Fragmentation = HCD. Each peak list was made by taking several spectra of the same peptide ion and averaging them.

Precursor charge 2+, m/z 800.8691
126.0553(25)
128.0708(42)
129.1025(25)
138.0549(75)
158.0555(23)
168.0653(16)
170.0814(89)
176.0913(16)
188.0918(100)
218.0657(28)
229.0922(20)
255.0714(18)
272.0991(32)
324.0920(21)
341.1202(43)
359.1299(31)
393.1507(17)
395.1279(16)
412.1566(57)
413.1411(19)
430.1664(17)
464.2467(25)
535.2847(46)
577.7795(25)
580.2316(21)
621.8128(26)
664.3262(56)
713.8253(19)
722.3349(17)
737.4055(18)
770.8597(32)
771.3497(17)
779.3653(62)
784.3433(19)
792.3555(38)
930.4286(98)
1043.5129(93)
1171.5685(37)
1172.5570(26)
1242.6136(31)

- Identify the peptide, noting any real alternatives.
  (carb)-NNSAQLEHEATTSR (99%)

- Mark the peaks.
  158.0555 b1; 255.0714 b2-17; 272.0991 b2; 341.1202 b3-18; 359.1299 b3; 412.1566 b4-18; 413.1411 b4-17; 430.1664 b4; 464.2467 y4; 535.2847 y5; 577.7795 y10-17(2+); 621.8128 y11(2+); 664.3262 y6; 713.8253 b13(2+); 722.3349 y13(2+); 792.3555 prec-17(2+); 930.4286 y8; 1043.5129 y9; 1171.5685 y10; 1172.5570 y10 M+1; 1242.6136 y11

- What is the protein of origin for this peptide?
  Iron-sulfur cluster assembly protein SufB (sufB, P77522), residues 426 to 439.

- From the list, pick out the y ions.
  y4, y5, y6, y8, y9, y10, y11 and y13.

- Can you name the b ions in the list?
  b1, b2, b3, b4 and b13.

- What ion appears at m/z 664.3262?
  m/z 664.3262 represents y6, namely the last 6 residues (EATTSR), charge 1+.